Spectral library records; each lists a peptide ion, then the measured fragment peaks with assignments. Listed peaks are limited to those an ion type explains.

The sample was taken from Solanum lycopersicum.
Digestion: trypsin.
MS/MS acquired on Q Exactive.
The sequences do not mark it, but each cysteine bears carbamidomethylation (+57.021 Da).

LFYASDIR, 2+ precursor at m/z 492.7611
120.081	100	imm. F
136.076	60	imm. Y
158.093	7	y1-NH3+
175.119	53	y1+
233.166	47	a2+
261.160	7	b2+
288.203	59	y2+
561.297	23	y5+
724.359	47	y6+
871.428	10	y7+
Est. probability: 99%

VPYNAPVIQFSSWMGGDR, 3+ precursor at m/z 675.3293
120.081	100	imm. F
136.075	14	imm. Y
158.092	10	y1-NH3+
159.092	44	imm. W
169.134	11	a2+
175.119	32	y1+
197.129	13	b2+
242.150	10	int(IQ)
404.188	56	y4+
446.202	16	int(PYNA)
535.230	43	y5+
545.272	26	b5+
721.310	29	y6+
741.395	81	b7+
808.341	41	y7+
854.486	10	b8+
982.541	28	b9+
1042.443	52	y9+
Est. probability: 99%